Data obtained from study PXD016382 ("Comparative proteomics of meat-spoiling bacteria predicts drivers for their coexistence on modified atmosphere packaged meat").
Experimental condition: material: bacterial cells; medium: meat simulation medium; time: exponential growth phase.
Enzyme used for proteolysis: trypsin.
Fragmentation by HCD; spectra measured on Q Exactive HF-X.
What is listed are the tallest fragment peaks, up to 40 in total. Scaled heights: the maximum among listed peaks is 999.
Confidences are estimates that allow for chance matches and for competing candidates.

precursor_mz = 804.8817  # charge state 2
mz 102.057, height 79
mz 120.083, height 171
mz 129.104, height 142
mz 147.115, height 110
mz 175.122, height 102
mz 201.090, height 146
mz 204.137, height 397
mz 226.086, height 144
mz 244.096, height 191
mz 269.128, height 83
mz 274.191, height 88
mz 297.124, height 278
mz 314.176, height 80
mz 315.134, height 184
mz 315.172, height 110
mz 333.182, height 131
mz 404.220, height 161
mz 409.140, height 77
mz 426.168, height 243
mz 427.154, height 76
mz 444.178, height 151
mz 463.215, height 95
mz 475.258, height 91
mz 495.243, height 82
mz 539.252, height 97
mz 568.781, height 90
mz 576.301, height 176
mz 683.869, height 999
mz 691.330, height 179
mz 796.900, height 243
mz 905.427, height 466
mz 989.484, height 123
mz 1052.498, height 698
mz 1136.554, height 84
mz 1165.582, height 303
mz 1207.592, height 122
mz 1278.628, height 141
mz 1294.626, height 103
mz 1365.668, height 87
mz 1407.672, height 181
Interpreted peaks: 175.122 y1 +R | 463.215 y3 +C(cam)Q | 576.301 y4 +L | 691.330 y5 +D | 905.427 y7 +VD | 1052.498 y8 +F | 1165.582 y9 +L | 1294.626 y10 +E | 1365.668 y11 +A | 244.096 b2 +EN | 315.134 b3 +A | 444.178 b4 +E | 226.086 b2-H2O | 297.124 b3-H2O | 426.168 b4-H2O | 427.154 b4-NH3 | 539.252 b5-H2O | 102.057 a1 | 201.090 int(AE) | 314.176 int(AEL) | 120.083 immonium F
Likeliest peptide: ENAELFVDDLC(cam)QR (near certain, 99%)
Modified residues: carbamidomethylation on C11
Elemental formula: C67H105N19O25S
Calculated monoisotopic mass: 1607.7250 Da
Mass error: +14.8 ppm
Intensity explained: 54%
Species: Brochothrix thermosphacta
Order not shown by the fragments: E1-N2, V7-D8, C11-Q12